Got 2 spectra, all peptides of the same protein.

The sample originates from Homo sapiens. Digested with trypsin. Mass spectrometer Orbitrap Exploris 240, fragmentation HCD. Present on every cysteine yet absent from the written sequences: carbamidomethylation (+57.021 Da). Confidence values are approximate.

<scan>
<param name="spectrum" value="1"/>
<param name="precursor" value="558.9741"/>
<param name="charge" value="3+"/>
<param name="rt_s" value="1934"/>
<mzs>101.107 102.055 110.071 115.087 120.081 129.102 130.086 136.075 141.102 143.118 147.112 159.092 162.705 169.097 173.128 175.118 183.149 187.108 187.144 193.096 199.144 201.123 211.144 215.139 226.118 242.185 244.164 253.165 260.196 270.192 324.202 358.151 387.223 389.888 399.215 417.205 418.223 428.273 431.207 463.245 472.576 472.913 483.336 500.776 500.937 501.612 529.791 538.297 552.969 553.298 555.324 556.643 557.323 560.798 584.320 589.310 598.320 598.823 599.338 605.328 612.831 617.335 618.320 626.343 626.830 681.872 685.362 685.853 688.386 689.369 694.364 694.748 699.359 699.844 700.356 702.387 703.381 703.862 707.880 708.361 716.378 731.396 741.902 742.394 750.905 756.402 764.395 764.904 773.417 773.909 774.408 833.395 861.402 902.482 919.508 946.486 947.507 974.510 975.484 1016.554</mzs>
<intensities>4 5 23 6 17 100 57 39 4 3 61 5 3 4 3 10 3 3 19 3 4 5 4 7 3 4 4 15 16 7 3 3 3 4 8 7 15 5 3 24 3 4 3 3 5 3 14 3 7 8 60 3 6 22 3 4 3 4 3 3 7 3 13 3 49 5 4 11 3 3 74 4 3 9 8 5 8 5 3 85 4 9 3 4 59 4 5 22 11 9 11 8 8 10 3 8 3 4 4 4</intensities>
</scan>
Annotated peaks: y1 +K = 147.112, y2 +I = 260.196, y5 +HGY = 617.335, y9(2+) = 560.798, b2 +LR = 270.192, b5 +AVD = 555.324, b6 +F = 702.387, b7(2+) +A = 387.223, b9(2+) +ER = 529.791, b10(2+) +H = 598.320, b11(2+) +G = 626.830, b12(2+) +Y = 708.361, b13(2+) +I = 764.904, y1-H2O = 129.102, y1-NH3 = 130.086, y2-H2O = 242.185, y12-H2O(2+) = 694.364, b2-NH3 = 253.165, b3-NH3 = 324.202, b5-NH3 = 538.297, b6-NH3 = 685.362, b7-NH3 = 756.402, b10-H2O(2+) = 589.310, b12-H2O(2+) = 699.359, b12-NH3(2+) = 699.844, p-H2O(3+) = 552.969, p-NH3(3+) = 553.298, int HGY = 358.151, immonium K = 101.107, immonium E = 102.055, immonium H = 110.071, immonium F = 120.081, immonium Y = 136.075, b10(2+) iso1 = 598.823
Rank 1: LRAVDFAERHGYIK, 0.99

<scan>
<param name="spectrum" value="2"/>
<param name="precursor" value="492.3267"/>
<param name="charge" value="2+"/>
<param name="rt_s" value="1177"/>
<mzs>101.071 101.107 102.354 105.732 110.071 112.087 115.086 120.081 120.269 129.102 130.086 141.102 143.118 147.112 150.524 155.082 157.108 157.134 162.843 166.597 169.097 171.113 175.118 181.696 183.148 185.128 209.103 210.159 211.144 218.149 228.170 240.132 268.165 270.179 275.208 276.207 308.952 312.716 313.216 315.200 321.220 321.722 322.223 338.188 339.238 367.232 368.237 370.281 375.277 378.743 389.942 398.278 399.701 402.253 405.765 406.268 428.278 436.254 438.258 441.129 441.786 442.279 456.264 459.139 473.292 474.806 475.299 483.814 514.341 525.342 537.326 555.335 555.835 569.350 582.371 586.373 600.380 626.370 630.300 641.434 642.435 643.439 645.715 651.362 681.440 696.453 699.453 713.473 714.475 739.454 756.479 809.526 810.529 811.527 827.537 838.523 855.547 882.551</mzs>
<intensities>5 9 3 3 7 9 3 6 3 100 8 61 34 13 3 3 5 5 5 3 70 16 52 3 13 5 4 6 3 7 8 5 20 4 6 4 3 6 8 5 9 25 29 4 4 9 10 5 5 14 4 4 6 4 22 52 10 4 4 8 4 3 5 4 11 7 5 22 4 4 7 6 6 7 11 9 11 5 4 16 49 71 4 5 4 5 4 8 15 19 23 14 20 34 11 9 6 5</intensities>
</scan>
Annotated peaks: y1 +R = 175.118, y3 +AR = 402.253, y4 +A = 473.292, y5 +I = 586.373, y6 +L = 699.453, y7 +G = 756.479, y7(2+) = 378.743, y8 +V = 855.547, y8(2+) = 428.278, b2 +KV = 228.170, b4 +GL = 398.278, b8 = 809.526, y1-H2O = 157.108, y4-NH3 = 456.264, y5-NH3 = 569.350, y7-NH3 = 739.454, y8-NH3 = 838.523, b2-H2O = 210.159, b2-NH3 = 211.144, b3-NH3 = 268.165, a1 = 101.107, a4 = 370.281, p-NH3(2+) = 483.814, int VGL = 270.179, immonium R-NH3 = 112.087
Rank 1: KVGLIAARR, 0.99

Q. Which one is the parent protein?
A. Large ribosomal subunit protein uL2 (RPL8, P62917).

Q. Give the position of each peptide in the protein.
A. LRAVDFAERHGYIK (29-42), KVGLIAARR (234-242).

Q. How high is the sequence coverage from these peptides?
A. 23 of 257 residues covered (9%).